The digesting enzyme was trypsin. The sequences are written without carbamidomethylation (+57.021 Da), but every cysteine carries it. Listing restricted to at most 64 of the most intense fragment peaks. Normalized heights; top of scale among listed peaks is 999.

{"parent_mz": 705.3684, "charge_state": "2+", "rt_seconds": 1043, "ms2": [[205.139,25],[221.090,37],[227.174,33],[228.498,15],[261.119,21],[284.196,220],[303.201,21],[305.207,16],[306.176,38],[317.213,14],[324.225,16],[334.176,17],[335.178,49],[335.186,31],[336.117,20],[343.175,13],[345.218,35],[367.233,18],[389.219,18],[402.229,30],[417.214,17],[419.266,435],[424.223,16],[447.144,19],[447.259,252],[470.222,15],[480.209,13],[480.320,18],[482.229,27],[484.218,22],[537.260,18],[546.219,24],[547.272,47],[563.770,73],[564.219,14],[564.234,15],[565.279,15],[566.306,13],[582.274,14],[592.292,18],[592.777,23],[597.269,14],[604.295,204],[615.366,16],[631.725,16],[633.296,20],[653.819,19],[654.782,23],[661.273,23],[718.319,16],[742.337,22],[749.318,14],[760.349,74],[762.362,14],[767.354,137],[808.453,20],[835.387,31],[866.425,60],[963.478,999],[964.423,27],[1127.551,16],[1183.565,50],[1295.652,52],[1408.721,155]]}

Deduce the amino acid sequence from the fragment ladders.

The precursor at m/z 705.3684 with charge 2+ has a neutral mass of 1408.722 Da.

y ladder, starting at 19.018 for water plus a proton, read from the C-terminus:
y(n) 303.201: +284.183 = a gap that may be K + R (this step gives no order)
y(n) 547.272: +244.071 = a gap that may be D + E, or M(+15.99) + P (this step gives no order)
y(n) 604.295: +57.023 = G
y(n) 767.354: +163.059 = Y
y(n) 866.425: +99.071 = V
y(n) 963.478: +97.053 = P
y(n) 1183.565: +220.087 = a gap that may be G + Y (this step gives no order)
End of the y ladder to MH+: 226.16 = maybe L/I + L/I

The b ions, taken from the N-terminus, build up from a proton (1.007):
b2 227.174: +226.167 = maybe L/I + L/I
b3 284.196: +57.022 = G
b4 447.259: +163.063 = Y

Result: <gap 226.167>GYPVYG<gap 244.071><gap 284.183>, incomplete where a mass is shown.

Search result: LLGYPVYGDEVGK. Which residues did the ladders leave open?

The gap of 226.167 is LL, calculated 226.168.
The gap of 244.071 is DE, calculated 244.070.
The gap of 284.183 is VGK, calculated 284.185.
Whole peptide: calculated 1408.724 Da, measured 1408.722.

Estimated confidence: almost certain
Fragment matches: y9 (963.478) | a4 (419.266) | b4 (447.259) | b3 (284.196) | y6 (604.295) | y7 (767.354) | y10^2+ (563.770) | y8 (866.425) | y11 (1183.565) | y5 (547.272) | int GY (221.090) | b2 (227.174) | y3 (303.201) | int YGD (336.117) | y11^2+ (592.292) | int LGY (334.176) | int GYPV (417.214)